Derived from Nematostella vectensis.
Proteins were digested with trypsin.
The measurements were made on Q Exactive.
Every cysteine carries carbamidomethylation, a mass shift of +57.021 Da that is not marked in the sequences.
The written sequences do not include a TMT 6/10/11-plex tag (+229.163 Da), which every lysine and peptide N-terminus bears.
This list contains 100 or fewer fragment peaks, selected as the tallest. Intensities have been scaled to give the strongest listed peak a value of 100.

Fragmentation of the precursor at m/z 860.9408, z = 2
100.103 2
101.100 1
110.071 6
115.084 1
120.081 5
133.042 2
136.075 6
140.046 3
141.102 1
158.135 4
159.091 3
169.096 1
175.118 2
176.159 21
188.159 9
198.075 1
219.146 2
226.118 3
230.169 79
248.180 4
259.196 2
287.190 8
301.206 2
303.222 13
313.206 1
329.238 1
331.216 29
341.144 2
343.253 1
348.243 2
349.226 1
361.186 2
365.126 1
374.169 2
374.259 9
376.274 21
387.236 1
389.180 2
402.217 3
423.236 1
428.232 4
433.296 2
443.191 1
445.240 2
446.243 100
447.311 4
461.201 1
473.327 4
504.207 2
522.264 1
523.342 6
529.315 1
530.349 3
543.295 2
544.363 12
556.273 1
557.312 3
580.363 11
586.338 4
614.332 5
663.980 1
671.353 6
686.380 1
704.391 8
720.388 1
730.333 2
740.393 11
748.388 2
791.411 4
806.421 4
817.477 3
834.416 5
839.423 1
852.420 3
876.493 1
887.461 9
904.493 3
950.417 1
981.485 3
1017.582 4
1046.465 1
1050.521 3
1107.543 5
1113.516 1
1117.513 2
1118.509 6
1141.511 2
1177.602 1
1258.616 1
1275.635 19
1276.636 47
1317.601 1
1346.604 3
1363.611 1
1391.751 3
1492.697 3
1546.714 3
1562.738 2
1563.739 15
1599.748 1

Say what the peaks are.
446.243 -> b2, 230.169 -> tag ion, 331.216 -> b1, 376.274 -> y1, 1275.635 -> y9, 303.222 -> a1, 740.393 -> y4, 580.363 -> y3, 887.461 -> y5, 671.353 -> b5, 136.075 -> imm. Y, 523.342 -> y2, 834.416 -> b6, 1107.543 -> y7, 120.081 -> imm. F, 614.332 -> b4, 806.421 -> a6, 428.232 -> b2-18, 586.338 -> a4, 226.118 -> int PAG, 852.420 -> p-17(2+), 1050.521 -> y6, 981.485 -> b7, 389.180 -> int PAGY, 133.042 -> imm. C(cam), 543.295 -> b3, 1141.511 -> b8, 341.144 -> int DPAG, 169.096 -> int PA, 1258.616 -> y9-17, 1113.516 -> a8, 141.102 -> int PA-28, 365.126 -> int FCG

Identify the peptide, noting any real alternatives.
TDPAGYFCGFK [very high]